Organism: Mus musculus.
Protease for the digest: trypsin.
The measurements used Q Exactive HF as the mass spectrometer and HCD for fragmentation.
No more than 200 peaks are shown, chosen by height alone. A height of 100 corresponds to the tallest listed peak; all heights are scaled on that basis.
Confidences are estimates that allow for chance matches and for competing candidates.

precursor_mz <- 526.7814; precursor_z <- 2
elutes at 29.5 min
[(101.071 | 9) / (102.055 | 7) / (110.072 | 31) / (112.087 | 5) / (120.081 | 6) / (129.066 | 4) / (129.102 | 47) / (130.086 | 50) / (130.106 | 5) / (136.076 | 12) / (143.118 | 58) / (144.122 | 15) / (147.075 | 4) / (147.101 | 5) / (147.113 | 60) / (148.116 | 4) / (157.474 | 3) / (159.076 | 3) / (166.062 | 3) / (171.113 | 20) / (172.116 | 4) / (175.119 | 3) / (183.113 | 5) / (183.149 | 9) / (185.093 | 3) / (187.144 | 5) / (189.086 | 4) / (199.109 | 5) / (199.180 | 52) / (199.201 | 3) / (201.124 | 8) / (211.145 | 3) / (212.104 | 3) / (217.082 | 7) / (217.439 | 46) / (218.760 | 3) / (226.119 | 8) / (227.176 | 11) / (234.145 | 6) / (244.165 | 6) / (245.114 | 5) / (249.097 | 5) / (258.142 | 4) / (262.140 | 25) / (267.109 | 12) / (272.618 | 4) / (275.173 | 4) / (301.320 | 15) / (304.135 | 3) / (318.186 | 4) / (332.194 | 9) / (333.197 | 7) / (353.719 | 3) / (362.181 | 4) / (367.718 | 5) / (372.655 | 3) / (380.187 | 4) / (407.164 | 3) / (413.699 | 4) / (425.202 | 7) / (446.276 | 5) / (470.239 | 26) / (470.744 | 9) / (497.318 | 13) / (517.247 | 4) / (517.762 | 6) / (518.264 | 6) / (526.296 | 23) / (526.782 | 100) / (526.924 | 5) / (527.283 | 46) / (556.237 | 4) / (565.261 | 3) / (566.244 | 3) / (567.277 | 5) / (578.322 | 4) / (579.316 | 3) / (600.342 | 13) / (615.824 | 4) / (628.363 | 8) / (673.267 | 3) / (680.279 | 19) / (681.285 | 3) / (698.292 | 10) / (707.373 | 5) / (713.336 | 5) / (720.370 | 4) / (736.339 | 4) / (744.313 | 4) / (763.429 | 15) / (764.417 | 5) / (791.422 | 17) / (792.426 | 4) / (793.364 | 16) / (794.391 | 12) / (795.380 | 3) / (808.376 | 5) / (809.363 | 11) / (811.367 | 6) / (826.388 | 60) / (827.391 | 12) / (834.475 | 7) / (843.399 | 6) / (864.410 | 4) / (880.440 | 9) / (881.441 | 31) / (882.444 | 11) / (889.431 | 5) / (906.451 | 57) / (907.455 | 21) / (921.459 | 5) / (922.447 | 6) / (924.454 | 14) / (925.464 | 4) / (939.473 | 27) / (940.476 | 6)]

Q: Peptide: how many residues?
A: Residue count: 8.

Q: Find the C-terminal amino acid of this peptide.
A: The residue is lysine (K).

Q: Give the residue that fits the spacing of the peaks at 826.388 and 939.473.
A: The gap comes to 113.085. The residue that fits is leucine or isoleucine (L/I), residue mass 113.084.

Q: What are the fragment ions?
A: precursor^2+ (526.78), y1 (147.11), y6 (826.39), b7 (906.45), a2 (199.18), y1-NH3 (130.09), y1-H2O (129.10), precursor^2+ isotope (527.28), y7 (939.47), y7^2+ (470.24), y2 (262.14), b7 isotope (907.46), b6 (791.42), a6 (763.43), b4 (497.32), imm(Y) (136.08), y6 isotope (827.39), b2 (227.18), y6-NH3 (809.36), y7^2+ isotope (470.74), b5 (628.36), y3 (425.20), y7 isotope (940.48), precursor-NH3^2+ (518.26), y7-NH3 (922.45), y6-H2O (808.38), y2-NH3 (245.11), y7-H2O (921.46), imm(R-NH3) (112.09), y1-H2O isotope (130.11), b7-NH3 (889.43), b6 isotope (792.43), y6^2+ (413.70), y1 isotope (148.12)

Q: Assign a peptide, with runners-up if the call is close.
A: LLNRMYDK
How sure: high, 99%

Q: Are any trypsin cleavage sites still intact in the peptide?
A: Cleavage was missed after R4, for a total of 1.